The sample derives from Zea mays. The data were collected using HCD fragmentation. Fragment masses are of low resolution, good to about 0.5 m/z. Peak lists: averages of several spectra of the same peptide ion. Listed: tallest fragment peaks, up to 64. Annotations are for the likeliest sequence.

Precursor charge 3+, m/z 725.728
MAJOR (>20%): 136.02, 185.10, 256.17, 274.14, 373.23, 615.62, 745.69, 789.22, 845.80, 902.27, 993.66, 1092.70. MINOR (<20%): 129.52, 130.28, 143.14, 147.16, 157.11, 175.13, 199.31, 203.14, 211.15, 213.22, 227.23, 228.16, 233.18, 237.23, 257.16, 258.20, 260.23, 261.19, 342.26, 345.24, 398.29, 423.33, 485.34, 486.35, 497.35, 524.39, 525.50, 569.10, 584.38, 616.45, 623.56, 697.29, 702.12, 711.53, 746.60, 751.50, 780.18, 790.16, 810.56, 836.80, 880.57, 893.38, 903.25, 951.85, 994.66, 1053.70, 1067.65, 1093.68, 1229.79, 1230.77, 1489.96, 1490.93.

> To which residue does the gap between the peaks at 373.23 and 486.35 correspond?
Spacing 113.12 -> leucine or isoleucine (L/I), residue mass 113.08.

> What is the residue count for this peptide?
A total of 19 residues.

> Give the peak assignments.
- y1, 147.16
- y2, 260.23
- y3, 423.33
- y4, 524.39
- y5, 623.56
- y6, 751.50
- y7, 880.57
- y8, 993.66
- y9, 1092.70
- y10, 1229.79
- y10(2+), 615.62
- y11(2+), 697.29
- y12, 1489.96
- y12(2+), 745.69
- y13(2+), 789.22
- y14(2+), 845.80
- y15(2+), 902.27
- y16(2+), 951.85
- b2, 203.14
- b3, 274.14
- b4, 373.23
- b5, 486.35
- y13-H2O(2+), 780.18
- b2-H2O, 185.10
- b3-H2O, 256.17
- a2, 175.13
- a4, 345.24
- Y immonium, 136.02
- y4 iso1, 525.50
- y8 iso1, 994.66
- y9 iso1, 1093.68
- y10 iso1, 1230.77
- y12 iso1, 1490.93

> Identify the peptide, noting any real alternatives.
DSAVLLSPYHVLEQVTYIK
ID confidence: high, 99%

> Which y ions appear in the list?
y1, y2, y3, y4, y5, y6, y7, y8, y9, y10, y11, y12, y13, y14, y15 and y16.